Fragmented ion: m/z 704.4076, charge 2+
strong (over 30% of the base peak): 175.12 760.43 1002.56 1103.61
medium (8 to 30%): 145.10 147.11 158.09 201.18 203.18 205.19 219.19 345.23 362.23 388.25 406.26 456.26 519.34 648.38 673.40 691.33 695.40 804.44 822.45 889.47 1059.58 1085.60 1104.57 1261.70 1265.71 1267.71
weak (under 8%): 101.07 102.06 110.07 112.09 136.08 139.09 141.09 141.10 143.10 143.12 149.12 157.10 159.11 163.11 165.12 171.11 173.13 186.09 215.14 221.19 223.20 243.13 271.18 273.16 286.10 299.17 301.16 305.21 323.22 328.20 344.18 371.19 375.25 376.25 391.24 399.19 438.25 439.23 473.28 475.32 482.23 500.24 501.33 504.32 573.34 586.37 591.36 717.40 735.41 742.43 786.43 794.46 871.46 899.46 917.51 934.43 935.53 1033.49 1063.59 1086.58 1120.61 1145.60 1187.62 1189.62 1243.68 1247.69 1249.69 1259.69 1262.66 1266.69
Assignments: 175.12: y1 +R | 345.23: y3 +GL | 473.28: y4 +Q | 586.37: y5 +I | 673.40: y6 +S | 760.43: y7 +S | 889.47: y8 +E | 1002.56: y9 +L | 406.26: b1 +(+304.21)-T | 519.34: b2 +L | 648.38: b3 +E | 735.41: b4 +S | 822.45: b5 +S | 935.53: b6 +I | 1063.59: b7 +Q | 1120.61: b8 +G | 158.09: y1-NH3 | 271.18: y2-NH3 | 328.20: y3-NH3 | 456.26: y4-NH3 | 742.43: y7-H2O | 871.46: y8-H2O | 501.33: b2-H2O | 717.40: b4-H2O | 804.44: b5-H2O | 917.51: b6-H2O | 1103.61: b8-NH3 | 695.40: parent-H2O++ | 143.12: int(GL-CO) | 171.11: int(GL) | 186.09: int(QG) | 215.14: int(LE-CO) | 243.13: int(LE) | 299.17: int(IQG) | 101.07: imm. Q | 102.06: imm. E | 112.09: imm. R-NH3 | 305.21: whole tag
Ranked matches: {"(+304.21)-TLESSIQGLR": "99%"}
Chemical formula: C53[13C]7H106N17[15N]O20
Calculated mass: 1406.8036 Da
Bond coverage: 9 of 9
Order not fixed by the main ion series: none

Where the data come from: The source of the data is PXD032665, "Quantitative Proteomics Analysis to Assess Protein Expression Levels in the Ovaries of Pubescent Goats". Taxonomy: Capra hircus. Recorded for this sample: strain: Anhui white goat; material: ovary; itraq mix: prepubertal and pubertal ovaries. Protein digestion was performed with trypsin. Mass spectrometer used: Q Exactive HF.